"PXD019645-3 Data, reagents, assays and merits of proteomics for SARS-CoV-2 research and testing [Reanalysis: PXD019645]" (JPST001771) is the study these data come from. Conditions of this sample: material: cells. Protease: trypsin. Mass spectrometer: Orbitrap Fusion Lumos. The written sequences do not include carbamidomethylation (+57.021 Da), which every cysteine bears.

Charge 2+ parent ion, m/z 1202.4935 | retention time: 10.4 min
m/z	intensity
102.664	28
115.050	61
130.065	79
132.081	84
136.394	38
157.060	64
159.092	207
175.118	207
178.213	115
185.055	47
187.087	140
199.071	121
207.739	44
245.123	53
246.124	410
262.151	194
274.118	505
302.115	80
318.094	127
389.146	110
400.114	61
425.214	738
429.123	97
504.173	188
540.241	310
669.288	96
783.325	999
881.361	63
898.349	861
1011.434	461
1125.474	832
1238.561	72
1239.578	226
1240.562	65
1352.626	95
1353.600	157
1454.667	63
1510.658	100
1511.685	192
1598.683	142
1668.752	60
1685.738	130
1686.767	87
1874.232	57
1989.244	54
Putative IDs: {"SWDDSESSGTNLNIDNEDYSR": "99%"}
Modified residues: none | Monoisotopic mass: 2402.9735 Da | Intensity explained: 73% | Bonds covered: 14 of 20 | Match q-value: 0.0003 | Observed mass: 2402.972 Da
Labelled peaks:
mz,ion
159.092,imm. W
175.118,y1
245.123,y2-NH3
246.124,a2
262.151,y2
274.118,b2
302.115,int WD
318.094,int DDS
389.146,b3
425.214,y3
504.173,b4
540.241,y4
669.288,y5
783.325,y6
898.349,y7
1011.434,y8
1125.474,y9
1238.561,y10
1510.658,y13